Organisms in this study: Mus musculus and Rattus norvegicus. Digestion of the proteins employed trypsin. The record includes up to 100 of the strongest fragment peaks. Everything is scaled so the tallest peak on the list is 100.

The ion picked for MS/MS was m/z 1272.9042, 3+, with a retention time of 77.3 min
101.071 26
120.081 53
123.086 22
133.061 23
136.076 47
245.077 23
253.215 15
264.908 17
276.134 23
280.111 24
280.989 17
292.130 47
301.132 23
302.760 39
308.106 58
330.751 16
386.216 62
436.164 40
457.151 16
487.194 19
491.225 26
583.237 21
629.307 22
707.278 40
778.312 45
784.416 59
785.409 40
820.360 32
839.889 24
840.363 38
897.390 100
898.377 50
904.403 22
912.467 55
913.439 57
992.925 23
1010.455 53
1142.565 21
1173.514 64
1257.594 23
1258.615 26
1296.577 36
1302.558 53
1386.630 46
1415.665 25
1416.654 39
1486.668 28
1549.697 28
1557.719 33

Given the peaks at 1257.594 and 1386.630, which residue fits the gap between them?
That is a gap of 129.036, so it matches glutamate (E) (residue mass 129.043).

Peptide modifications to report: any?
Yes. Present: carbamidomethylation on C16.

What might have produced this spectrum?
#1 TQRPAMVQTEDEYQFC[+57.0215]FQAALEYLGSFDHYAT | confident

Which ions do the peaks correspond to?
101.07 Q immonium; 120.08 F immonium; 136.08 Y immonium; 245.08 int(ED); 276.13 int(QF); 280.11 int(FC[+57.0215]-28); 292.13 int(YQ); 301.13 int(HY); 308.11 int(FC[+57.0215]); 386.22 b(3); 436.16 int(QFC[+57.0215]); 487.19 int(SFDH); 491.23 y(4); 583.24 int(QFC[+57.0215]F); 629.31 b(11)^2+; 784.42 b(7); 840.36 y(7); 897.39 y(8); 904.40 b(15)-17^2+; 912.47 b(8); 992.93 b(16)^2+; 1010.46 y(9); 1142.57 b(10); 1173.51 y(10); 1257.59 b(11); 1302.56 y(11); 1386.63 b(12); 1415.67 y(12); 1486.67 y(13); 1549.70 b(13); 1557.72 y(14)

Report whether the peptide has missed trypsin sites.
The peptide contains none.